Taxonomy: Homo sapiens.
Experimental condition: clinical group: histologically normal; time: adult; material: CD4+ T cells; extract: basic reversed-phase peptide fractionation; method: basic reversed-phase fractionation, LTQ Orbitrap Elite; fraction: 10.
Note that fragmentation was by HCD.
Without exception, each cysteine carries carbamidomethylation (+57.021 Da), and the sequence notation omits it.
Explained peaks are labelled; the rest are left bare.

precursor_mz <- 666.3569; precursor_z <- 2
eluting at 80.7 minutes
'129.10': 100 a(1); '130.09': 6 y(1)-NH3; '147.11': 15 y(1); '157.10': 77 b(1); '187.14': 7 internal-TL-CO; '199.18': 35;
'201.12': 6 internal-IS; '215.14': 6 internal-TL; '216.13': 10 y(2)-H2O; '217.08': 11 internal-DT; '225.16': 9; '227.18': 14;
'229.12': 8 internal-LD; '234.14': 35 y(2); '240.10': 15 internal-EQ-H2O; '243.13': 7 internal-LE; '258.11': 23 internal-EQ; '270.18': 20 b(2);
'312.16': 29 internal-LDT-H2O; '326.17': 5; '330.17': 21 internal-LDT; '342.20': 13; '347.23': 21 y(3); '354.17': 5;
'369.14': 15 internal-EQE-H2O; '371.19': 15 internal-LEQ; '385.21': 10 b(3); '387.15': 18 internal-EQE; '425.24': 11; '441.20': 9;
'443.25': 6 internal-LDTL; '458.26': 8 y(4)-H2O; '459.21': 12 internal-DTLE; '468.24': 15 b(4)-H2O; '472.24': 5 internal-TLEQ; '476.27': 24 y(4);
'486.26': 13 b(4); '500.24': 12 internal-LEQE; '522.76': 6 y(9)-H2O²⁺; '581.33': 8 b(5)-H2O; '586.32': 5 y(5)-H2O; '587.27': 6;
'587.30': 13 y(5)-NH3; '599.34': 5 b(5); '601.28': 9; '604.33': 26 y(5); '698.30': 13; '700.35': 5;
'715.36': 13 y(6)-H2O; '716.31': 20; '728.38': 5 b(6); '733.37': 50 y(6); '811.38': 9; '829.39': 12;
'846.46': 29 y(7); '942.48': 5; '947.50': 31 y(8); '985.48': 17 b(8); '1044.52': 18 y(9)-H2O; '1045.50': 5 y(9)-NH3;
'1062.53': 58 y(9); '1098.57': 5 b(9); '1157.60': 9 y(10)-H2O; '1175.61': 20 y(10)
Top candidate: (+43.01)-LLDTLEQEISK (confidence 99%)
PTMs: carbamylation on the N-terminus
Calculated monoisotopic mass: 1330.6980 Da
Error: +0.9 ppm
Cleavages seen: 10 of 10
Taxon: Homo sapiens
Neutral mass: 1330.699 Da